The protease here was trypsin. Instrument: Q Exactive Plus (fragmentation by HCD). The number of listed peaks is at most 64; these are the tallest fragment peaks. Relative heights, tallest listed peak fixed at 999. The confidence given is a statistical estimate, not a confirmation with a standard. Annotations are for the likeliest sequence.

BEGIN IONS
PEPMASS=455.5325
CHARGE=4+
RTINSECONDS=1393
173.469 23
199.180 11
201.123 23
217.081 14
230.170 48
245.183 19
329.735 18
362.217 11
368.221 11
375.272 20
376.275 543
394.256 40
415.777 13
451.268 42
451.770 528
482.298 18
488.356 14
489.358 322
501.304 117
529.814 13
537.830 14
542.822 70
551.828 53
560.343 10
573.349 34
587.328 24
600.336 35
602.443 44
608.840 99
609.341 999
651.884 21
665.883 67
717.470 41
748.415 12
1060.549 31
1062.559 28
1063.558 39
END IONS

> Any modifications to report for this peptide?
Affirmative: a TMT 6/10/11-plex tag on the N-terminus, a TMT 6/10/11-plex tag on K2 and a TMT 6/10/11-plex tag on K10.

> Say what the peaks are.
376.275: y1 +K(tmt), 489.358: y2 +L, 245.183: y2++, 602.443: y3 +L, 717.470: y4 +D, 329.735: b2++ +(tmt)-AK(tmt), 394.256: b3++ +E, 451.770: b4++ +D, 501.304: b5++ +V, 551.828: b6++ +T, 609.341: b7++ +D, 665.883: b8++ +L, 542.822: b6-H2O++, 600.336: b7-H2O++, 201.123: VT internal, 217.081: TD internal, 230.170: cleaved tag

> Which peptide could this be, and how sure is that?
(tmt)-AK(tmt)EDVTDLLK(tmt)
Match probability: 0.99

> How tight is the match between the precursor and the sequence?
The deviation from the calculated m/z of 455.5341 is -3.4 ppm.

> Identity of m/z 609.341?
For m/z 609.341, the assignment is b7++: the first 7 residues (AKEDVTD), charge 2+.

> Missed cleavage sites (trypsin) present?
Yes, 1: after K2.

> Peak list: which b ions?
b2, b3, b4, b5, b6, b7 and b8.